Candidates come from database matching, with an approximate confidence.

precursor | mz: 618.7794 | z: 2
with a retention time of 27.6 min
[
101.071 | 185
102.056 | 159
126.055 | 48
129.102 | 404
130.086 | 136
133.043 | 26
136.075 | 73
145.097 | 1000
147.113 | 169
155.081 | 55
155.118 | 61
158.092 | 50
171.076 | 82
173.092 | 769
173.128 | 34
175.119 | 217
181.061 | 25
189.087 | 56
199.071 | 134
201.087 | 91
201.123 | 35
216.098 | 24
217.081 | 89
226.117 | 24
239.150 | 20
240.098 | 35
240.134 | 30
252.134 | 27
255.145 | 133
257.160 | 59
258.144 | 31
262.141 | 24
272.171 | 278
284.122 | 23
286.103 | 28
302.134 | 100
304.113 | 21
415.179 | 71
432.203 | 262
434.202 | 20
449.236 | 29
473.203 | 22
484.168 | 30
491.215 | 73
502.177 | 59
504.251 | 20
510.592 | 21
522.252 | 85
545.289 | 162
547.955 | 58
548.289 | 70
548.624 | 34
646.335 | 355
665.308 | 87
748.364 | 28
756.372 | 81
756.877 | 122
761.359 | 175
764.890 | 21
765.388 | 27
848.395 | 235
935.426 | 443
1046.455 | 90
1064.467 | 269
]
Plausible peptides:
1. TAESSDTLC(+57.02)PR (99%)
PTMs: carbamidomethylation on C9
Molecular formula: C48H81N15O21S
Theoretical neutral mass: 1235.5452 Da
Share of listed intensity explained: 69%
Bonds covered: 9 of 10
Neutral mass: 1235.544 Da
Matched peaks:
m/z 102.056: E immonium
m/z 133.043: C(cam) immonium
m/z 145.097: a2
m/z 155.081: b2-H2O
m/z 158.092: y1-NH3
m/z 173.092: b2
m/z 175.119: y1
m/z 189.087: internal-ES-CO
m/z 199.071: internal-ES-H2O
m/z 201.087: internal-AE
m/z 217.081: internal-ES
m/z 255.145: y2-NH3
m/z 272.171: y2
m/z 284.122: b3-H2O
m/z 286.103: internal-ESS-H2O
m/z 302.134: b3
m/z 304.113: internal-ESS
m/z 415.179: y3-NH3
m/z 432.203: y3
m/z 545.289: y4
m/z 646.335: y5
m/z 761.359: y6
m/z 848.395: y7
m/z 935.426: y8
m/z 1046.455: y9-H2O
m/z 1064.467: y9

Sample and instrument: Material from Homo sapiens was analysed. Recorded for this sample: material: primary macrophages; treatment: influenza A virus infection (H3N2 Udorn); time: 6 h; extract: phosphopeptide enrichment (iron affinity); method: Q Exactive positive DDA top10 HCD, 110 min gradient. Ion dissociation was performed by HCD.